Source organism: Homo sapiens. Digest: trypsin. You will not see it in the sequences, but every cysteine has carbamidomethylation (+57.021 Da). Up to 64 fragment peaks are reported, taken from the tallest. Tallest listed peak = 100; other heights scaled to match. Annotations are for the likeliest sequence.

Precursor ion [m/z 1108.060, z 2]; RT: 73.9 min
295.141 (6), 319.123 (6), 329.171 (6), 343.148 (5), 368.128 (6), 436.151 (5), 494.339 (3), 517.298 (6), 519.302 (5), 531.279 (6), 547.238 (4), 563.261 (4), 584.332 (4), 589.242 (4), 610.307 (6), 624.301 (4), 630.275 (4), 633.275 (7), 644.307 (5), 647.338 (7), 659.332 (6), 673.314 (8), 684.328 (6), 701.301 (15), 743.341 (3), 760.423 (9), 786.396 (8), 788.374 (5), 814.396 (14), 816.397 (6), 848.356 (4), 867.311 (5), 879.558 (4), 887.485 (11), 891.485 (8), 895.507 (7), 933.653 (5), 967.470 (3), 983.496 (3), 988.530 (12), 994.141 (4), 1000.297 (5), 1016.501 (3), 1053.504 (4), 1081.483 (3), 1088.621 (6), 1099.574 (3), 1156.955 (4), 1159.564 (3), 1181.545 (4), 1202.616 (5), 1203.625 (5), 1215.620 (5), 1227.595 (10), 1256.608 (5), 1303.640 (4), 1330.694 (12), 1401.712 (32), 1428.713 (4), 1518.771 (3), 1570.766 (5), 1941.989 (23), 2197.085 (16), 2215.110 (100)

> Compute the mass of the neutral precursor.
That works out to 2214.105 Da: (m/z − 1.00728) × 2.

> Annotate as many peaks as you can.
517.298 = y5+, 887.485 = y9+, 988.530 = y10+ +T, 1202.616 = y12+ +DV, 1330.694 = y13+ +Q, 1401.712 = y14+ +A, 891.485 = y18++, 1941.989 = y19+ +C, 630.275 = b5+, 701.301 = b6+ +A, 814.396 = b7+ +L, 1227.595 = b11+, 673.314 = a6+, 786.396 = a7+, 2215.110 = parent+, 1203.625 = y12+ iso1

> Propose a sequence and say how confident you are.
LCCPVALAQDVTGALEDALAK
Confidence: near certain
Other contenders: -

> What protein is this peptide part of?
Conserved oligomeric Golgi complex subunit 8 (COG8, Q96MW5), residues 451 to 471.